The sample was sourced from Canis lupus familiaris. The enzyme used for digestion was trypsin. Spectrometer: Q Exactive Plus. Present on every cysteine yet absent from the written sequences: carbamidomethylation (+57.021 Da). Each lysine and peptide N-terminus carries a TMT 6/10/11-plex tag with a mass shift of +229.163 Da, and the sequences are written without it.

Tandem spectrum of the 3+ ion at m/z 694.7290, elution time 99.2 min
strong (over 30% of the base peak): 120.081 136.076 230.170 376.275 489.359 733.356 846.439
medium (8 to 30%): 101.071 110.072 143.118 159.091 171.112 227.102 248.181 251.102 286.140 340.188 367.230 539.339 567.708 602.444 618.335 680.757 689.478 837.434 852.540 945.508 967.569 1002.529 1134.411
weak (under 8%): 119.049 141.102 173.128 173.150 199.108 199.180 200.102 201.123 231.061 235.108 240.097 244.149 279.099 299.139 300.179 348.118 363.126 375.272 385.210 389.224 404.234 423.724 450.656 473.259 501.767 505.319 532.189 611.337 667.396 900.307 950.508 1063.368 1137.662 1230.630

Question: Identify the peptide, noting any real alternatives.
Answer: {"SSVDDLVGIDYSLLK": 0.99}

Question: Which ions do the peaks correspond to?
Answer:
y(1) 376.275
y(2) 489.359
y(3) 602.444
y(4) 689.478
y(5) 852.540
y(6) 967.569
y(8) 1137.662
b(2) 404.234
b(4) 618.335
b(5) 733.356
b(6) 846.439
b(7) 945.508
b(8) 1002.529
b(10) 1230.630
int GI-CO 143.118
int GI 171.112
int SL-CO 173.128
int SL 201.123
int DD 231.061
int YS 251.102
int DY 279.099
int GID 286.140
int DLVG 385.210
immonium Y 136.076
intact tag 230.170

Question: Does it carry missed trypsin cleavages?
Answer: None.

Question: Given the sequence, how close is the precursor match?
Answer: -0.5 ppm, based on a calculated m/z of 694.7293.

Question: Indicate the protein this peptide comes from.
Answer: Phospholipid transfer protein (PLTP, A0A8C0Q570), residues 207 to 221.